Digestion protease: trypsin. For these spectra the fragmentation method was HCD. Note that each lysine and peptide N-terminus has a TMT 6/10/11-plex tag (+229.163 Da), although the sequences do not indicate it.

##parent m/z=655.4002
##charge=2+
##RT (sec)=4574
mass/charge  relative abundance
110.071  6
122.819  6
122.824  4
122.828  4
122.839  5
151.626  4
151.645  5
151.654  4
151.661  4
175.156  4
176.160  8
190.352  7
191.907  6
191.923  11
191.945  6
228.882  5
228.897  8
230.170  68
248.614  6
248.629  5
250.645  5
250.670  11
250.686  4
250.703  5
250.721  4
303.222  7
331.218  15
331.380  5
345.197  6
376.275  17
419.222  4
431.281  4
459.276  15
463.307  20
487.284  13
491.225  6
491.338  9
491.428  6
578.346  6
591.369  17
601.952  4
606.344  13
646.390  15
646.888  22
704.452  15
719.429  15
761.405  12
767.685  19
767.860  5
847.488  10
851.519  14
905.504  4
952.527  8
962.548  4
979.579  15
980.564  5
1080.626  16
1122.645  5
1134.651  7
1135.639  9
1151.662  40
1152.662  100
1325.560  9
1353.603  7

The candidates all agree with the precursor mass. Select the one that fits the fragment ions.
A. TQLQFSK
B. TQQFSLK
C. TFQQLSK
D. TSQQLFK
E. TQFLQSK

E; TQFLQSK. b and y ions that find a matching peak: 7 for A, 5 for B, 7 for C, 3 for D and 11 for E.

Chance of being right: 99%
Peak annotations: cleaved tag 230.170, prec-NH3(2+) 646.888, y2 463.307, y3 591.369, y1 376.275, b4 719.429, b1 331.218, y4 704.452, prec-H2O(2+) 646.390, y6 979.579, b2 459.276, y5 851.519, b3 606.344, b5 847.488, a1 303.222, a3 578.346, y6-NH3 962.548, a2 431.281